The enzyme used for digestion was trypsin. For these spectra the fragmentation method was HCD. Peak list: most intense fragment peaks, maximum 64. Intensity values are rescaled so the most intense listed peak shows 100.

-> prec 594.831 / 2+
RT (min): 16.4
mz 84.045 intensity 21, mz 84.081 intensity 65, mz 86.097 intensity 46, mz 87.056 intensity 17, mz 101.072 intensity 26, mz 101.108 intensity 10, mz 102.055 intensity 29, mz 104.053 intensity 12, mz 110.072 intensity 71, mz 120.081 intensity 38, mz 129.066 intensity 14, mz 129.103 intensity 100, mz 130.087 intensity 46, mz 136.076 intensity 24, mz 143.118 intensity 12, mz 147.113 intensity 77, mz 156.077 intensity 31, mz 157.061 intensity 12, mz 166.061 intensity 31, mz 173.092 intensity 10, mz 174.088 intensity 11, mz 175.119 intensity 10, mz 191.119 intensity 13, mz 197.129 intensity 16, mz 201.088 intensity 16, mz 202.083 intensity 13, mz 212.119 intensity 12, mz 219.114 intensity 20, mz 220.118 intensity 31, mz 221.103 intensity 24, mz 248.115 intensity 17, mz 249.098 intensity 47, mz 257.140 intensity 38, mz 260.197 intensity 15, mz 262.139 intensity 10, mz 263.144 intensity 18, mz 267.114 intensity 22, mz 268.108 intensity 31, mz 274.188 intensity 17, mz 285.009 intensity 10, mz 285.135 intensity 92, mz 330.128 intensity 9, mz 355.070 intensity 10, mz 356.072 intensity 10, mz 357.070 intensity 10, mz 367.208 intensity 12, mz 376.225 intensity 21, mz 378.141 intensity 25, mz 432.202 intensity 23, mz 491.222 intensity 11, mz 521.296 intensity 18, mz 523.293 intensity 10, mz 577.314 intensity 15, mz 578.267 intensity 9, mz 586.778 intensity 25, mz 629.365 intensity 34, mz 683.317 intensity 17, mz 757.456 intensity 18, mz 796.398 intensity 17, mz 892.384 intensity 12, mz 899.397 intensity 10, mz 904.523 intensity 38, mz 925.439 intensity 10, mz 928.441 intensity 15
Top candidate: FHFKPTQGVK
Certainty: confident, 99%
Alternative assignments: none in contention
Modified residues: none; Share of listed intensity explained: 46%; Backbone bonds with an ion: 5 of 9; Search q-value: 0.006; Observed mass: 1187.647 Da; Order not fixed by the main ion series: P5-V9
Explained peaks:
129.103,y1-H2O
285.135,b2
147.113,y1
110.072,Imm-H
84.081,Imm-K-NH3
130.087,y1-NH3
120.081,Imm-F
257.140,a2
904.523,y8
629.365,y6
101.072,Imm-Q
432.202,b3
84.045,Imm-Q-NH3
757.456,y7
521.296,y9 2+
101.108,Imm-K